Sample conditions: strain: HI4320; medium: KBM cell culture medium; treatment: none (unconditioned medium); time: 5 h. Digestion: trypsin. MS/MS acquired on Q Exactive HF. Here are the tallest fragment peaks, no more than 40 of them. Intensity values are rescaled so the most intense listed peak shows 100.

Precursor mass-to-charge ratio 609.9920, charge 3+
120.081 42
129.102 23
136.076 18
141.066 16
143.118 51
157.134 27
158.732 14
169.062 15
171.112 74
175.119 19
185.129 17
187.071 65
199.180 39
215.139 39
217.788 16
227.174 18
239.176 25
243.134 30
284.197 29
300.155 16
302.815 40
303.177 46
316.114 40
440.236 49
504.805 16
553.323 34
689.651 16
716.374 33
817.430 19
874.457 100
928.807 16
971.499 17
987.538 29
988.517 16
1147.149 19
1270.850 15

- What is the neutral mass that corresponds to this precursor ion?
  M = (m/z − 1.00728) × 3 = 1826.954 Da.

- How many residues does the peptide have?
  The peptide is 17 residues long.

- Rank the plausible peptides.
  VAILEGEELGTYLHGAR (99%)

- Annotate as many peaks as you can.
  {"874.457": "y8", "171.112": "b2", "187.071": "internal EG", "143.118": "a2", "440.236": "y4", "303.177": "y3", "316.114": "internal EGE", "199.180": "internal IL-CO", "215.139": "internal LE-CO", "553.323": "y5", "243.134": "internal LE", "987.538": "y9", "284.197": "b3", "157.134": "internal AI-CO", "175.119": "y1", "817.430": "y7", "136.076": "imm Y", "227.174": "internal IL", "185.129": "internal AI", "300.155": "internal LEG", "169.062": "internal EG-H2O"}